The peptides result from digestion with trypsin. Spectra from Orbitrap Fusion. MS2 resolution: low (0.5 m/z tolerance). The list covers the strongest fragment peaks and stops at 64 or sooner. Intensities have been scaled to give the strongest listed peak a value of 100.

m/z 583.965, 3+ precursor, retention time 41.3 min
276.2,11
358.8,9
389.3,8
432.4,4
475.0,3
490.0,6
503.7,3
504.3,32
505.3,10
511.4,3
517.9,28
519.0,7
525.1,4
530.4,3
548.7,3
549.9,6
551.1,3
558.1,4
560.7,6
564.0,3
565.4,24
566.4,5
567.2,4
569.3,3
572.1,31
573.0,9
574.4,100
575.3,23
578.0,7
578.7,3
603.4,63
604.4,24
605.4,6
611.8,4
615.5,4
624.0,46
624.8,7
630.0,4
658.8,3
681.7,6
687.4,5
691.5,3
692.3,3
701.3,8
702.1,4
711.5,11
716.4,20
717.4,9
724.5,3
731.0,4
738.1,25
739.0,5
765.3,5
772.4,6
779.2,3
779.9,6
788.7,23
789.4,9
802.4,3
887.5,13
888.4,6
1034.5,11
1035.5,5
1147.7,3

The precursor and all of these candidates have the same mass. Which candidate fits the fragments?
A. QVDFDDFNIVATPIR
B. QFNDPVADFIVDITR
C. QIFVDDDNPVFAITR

B

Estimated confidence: 0.99
Marked peaks: 276.2: y2 or b2 | 358.8: y6++ | 389.3: y3 | 432.4: y7++ | 490.0: y8++ | 504.3: y4 | 505.3: y4 isotope | 517.9: b9++ | 565.4: b10-H2O++ | 574.4: b10++ | 603.4: y5 | 604.4: y5 isotope | 624.0: b11++ | 701.3: b6 | 716.4: y6 | 717.4: y6 isotope | 738.1: y13++ or b13++ | 772.4: b7 | 788.7: b14++ | 887.5: b8 | 888.4: b8 isotope | 1034.5: b9 | 1035.5: b9 isotope | 1147.7: b10